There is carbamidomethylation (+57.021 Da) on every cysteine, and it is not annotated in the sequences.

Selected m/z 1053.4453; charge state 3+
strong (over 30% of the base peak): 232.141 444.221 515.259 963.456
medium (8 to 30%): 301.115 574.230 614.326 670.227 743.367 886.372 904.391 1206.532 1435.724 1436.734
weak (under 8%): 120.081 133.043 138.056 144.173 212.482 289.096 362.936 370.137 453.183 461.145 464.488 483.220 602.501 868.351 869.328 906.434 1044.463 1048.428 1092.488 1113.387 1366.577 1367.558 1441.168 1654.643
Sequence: (ac)-RNGQCINTVGSFQCQCNEGYEVAPDGR (good, 90%)
Precursor error: -8.2 ppm; Intensity explained: 71%; Cleavages seen: 11 of 26; From protein: Fibrillin-1 (FBN1, P35555); Precursor neutral mass: 3157.314 Da
Matched peaks: 120.08 = imm. F | 133.04 = imm. C(cam) | 232.14 = y2 | 289.10 = internal-QC | 301.12 = internal-NEG | 444.22 = y4 | 461.15 = internal-CNEG | 515.26 = y5 | 614.33 = y6 | 743.37 = y7 | 906.43 = y8 | 963.46 = y9 | 1092.49 = y10 | 1206.53 = y11 | 1366.58 = y12 | 1654.64 = y14

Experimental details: Species of origin: Homo sapiens. Experimental condition: fraction: 04. The fragments were produced by HCD.